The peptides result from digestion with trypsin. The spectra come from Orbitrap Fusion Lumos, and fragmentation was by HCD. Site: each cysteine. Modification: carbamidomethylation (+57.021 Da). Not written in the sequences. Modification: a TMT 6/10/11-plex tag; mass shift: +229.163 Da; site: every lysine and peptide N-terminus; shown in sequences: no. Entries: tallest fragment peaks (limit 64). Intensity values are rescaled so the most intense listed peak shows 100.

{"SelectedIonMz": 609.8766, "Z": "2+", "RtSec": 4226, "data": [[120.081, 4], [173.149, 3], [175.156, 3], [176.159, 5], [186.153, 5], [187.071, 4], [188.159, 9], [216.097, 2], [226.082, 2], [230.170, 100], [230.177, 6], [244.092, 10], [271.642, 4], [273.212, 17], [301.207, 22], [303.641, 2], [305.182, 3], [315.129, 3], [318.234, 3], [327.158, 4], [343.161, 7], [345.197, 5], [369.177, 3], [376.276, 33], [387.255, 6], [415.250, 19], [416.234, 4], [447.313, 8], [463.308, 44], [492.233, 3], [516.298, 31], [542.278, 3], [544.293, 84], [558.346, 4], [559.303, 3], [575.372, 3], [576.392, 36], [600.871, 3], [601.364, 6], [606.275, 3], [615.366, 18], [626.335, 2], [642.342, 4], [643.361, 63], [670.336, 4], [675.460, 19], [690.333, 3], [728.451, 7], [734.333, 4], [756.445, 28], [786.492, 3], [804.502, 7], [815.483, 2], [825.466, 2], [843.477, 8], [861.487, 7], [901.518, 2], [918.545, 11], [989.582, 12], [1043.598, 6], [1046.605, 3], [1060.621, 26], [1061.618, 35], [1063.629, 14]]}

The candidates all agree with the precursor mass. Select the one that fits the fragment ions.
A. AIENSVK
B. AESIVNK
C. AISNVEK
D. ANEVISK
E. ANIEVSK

Answer D: ANEVISK. Count of matched b and y ions: 4 for A, 4 for B, 5 for C, 12 for D and 8 for E.

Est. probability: 99%
Marked peaks:
internal NE-CO	216.097
internal NE-H2O	226.082
tag ion	230.170
internal NE	244.092
a1	273.212
b1	301.207
internal NEV	343.161
y1	376.276
a2	387.255
b2	415.250
y2	463.308
a3	516.298
b3	544.293
y3	576.392
parent-H2O^2+	600.871
parent-NH3^2+	601.364
a4	615.366
b4-NH3	626.335
b4	643.361
y4	675.460
a5	728.451
b5	756.445
y5-H2O	786.492
y5	804.502
a6	815.483
b6-H2O	825.466
b6	843.477
y6-NH3	901.518
y6	918.545